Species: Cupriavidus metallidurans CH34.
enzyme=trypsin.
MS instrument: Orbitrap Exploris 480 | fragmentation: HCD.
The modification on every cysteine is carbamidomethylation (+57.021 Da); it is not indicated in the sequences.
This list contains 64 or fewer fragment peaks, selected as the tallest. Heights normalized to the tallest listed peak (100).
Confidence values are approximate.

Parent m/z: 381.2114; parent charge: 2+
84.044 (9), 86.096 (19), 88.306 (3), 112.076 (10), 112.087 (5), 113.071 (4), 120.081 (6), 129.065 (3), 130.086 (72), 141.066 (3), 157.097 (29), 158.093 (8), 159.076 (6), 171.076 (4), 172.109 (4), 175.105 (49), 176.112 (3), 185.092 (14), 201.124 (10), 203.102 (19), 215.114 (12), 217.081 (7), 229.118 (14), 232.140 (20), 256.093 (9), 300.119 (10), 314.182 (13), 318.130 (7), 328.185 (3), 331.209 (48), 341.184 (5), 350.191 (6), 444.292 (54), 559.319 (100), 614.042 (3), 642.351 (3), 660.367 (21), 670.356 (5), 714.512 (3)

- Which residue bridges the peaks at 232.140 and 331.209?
  They sit 99.069 apart, and that matches valine (V) (residue mass 99.068).

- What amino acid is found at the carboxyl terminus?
  It is arginine (R).

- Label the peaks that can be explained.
  232.140 -> y2, 331.209 -> y3, 444.292 -> y4, 559.319 -> y5, 660.367 -> y6, 203.102 -> b2, 318.130 -> b3, 158.093 -> y1-NH3, 215.114 -> y2-NH3, 314.182 -> y3-NH3, 642.351 -> y6-H2O, 185.092 -> b2-H2O, 300.119 -> b3-H2O, 175.105 -> a2, 157.097 -> internal VG, 201.124 -> internal DI-CO, 217.081 -> internal TD, 229.118 -> internal DI, 328.185 -> internal DIV, 86.096 -> Imm-L/I, 112.087 -> Imm-R-NH3

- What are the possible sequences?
  TTDIVGR
Match probability: 99%

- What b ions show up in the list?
  b2 and b3.

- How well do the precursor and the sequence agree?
  The calculated m/z comes out at 381.2112, for an error of +0.4 ppm.

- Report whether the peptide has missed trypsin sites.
  None were missed.